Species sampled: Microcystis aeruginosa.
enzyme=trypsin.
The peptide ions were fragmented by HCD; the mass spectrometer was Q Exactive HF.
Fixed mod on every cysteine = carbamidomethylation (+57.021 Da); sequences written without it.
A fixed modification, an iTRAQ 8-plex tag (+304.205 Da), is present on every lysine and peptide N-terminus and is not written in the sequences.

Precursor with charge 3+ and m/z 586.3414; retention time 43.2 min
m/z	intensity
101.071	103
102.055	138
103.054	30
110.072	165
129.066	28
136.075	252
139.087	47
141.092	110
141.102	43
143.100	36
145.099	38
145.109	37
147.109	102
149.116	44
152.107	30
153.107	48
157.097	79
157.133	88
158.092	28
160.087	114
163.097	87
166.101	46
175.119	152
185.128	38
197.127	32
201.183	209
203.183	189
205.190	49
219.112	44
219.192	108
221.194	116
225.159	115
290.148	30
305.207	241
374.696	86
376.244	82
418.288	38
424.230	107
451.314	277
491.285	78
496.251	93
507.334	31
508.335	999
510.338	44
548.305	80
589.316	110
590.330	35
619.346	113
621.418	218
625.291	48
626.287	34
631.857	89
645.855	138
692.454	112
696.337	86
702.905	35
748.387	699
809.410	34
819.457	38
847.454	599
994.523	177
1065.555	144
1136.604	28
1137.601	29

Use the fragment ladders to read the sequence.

Precursor at m/z 586.3414 and 3+, hence neutral mass 1756.002 Da.

Here is the y series, read from the C-terminus and starting from water plus a proton (19.018):
y1 451.314: +432.296 = K(+304.21)
y2 508.335: +57.021 = G
y3 621.418: +113.083 = L/I
y4 692.454: +71.036 = A
How far from the last y ion to MH+? 1064.56 = residues left unassigned

b series, reading in from the N-terminus, initial value a proton (1.007):
b1 491.285: +490.278 = W with the terminal +304.21
b2 548.305: +57.020 = G
b3 619.346: +71.041 = A
b4 748.387: +129.041 = E
b5 847.454: +99.067 = V
b6 994.523: +147.069 = F
b7 1065.555: +71.032 = A
b8 1136.604: +71.049 = A
Taking water and the last b ion from MH+ leaves 602.40 = residues left unassigned

matched_peptide = WGAEVFAALGK; calculated_mass = 1756.013 Da. The mass differences alone cannot distinguish L from I.

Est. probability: 99%
Explained peaks: 101.071: int GA-CO, 102.055: Imm-E, 129.066: int GA, 157.133: int AL-CO, 185.128: int AL, 219.112: int FA, 290.148: int FAA, 305.207: intact tag, 451.314: y1, 491.285: b1, 508.335: y2, 548.305: b2, 619.346: b3, 621.418: y3, 692.454: y4, 748.387: b4, 819.457: a5, 847.454: b5, 994.523: b6, 1065.555: b7, 1136.604: b8, 1137.601: b8 iso1